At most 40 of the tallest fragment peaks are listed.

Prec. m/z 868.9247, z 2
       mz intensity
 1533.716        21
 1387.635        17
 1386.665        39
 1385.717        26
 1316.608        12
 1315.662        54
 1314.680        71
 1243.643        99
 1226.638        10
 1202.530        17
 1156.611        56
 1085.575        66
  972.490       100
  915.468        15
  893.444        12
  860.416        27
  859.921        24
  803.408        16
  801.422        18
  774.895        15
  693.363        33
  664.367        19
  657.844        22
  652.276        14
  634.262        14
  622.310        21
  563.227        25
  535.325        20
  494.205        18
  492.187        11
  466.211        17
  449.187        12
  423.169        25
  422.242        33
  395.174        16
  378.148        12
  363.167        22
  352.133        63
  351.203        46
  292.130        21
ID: MGYAASALGNHELAFGK
Est. probability: 0.99
Not ruled out: -
PTMs: none; Chemical formula: C77H117N21O23S; Bond coverage: 15 of 16; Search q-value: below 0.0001; Source protein: 5'-nucleotidase family protein (MXAN_2470, Q1D9I3); Residues: 134-150; Measured neutral mass: 1735.835 Da; Stretches of unproven order: G16-K17
Fragment ions: {"351.203": "y3", "422.242": "y4", "535.325": "y5", "664.367": "y6", "801.422": "y7", "915.468": "y8", "972.490": "y9", "1085.575": "y10", "1156.611": "y11", "1243.643": "y12", "1314.680": "y13", "657.844": "y13^2+", "1385.717": "y14", "693.363": "y14^2+", "774.895": "y15^2+", "803.408": "y16^2+", "352.133": "b3", "423.169": "b4", "494.205": "b5", "652.276": "b7", "1202.530": "b12", "1533.716": "b15", "563.227": "b6-18", "634.262": "b7-18", "395.174": "a4", "466.211": "a5", "859.921": "prec-18^2+", "860.416": "prec-17^2+", "292.130": "internal GYA", "363.167": "internal GYAA"}

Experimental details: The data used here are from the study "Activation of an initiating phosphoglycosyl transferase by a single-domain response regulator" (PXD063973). The sample comes from Myxococcus xanthus DK 1622. Recorded for this sample: strain: DK1622 background; material: cells. The digestion used trypsin. Tandem mass spectra were obtained on Orbitrap Exploris 480 by means of HCD fragmentation.